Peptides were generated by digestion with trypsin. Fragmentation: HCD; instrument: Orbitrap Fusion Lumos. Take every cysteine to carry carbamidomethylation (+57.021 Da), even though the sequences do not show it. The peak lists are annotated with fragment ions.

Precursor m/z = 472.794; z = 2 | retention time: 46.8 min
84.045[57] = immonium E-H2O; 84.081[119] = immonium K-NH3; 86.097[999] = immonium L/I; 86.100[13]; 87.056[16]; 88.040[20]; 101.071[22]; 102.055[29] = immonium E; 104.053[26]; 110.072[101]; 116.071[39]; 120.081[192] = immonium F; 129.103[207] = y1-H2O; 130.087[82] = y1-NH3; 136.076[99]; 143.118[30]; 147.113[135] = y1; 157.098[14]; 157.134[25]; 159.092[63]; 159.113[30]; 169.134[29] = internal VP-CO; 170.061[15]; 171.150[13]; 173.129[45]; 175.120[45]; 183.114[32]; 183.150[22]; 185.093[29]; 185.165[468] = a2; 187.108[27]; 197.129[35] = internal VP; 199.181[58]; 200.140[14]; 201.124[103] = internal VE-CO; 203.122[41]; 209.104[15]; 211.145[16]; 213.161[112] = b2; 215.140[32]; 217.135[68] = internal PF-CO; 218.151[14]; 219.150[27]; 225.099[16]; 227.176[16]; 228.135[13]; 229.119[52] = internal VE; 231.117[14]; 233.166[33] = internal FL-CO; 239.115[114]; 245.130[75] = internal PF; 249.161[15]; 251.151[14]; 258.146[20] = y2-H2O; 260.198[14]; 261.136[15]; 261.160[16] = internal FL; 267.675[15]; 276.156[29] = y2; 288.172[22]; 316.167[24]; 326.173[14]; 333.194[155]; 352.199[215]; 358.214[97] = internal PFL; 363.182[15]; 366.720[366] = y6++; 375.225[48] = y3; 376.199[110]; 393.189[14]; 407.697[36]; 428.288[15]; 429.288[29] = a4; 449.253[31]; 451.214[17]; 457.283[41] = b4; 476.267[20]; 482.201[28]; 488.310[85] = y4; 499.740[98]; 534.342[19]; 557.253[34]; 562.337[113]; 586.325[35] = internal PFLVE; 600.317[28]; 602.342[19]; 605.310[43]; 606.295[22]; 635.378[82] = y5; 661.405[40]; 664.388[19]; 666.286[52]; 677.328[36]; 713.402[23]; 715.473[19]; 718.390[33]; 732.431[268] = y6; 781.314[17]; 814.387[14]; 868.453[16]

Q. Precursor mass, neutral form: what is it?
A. From (m/z − 1.00728) × 2 we get 943.573 Da.

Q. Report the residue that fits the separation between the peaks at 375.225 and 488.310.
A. Spacing 113.085 -> leucine or isoleucine (L/I), residue mass 113.084.

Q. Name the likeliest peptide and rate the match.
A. LVPFLVEK
Match probability: 0.99

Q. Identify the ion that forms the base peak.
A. At m/z 86.097 the ion is immonium L/I, which denotes the immonium ion of leucine or isoleucine.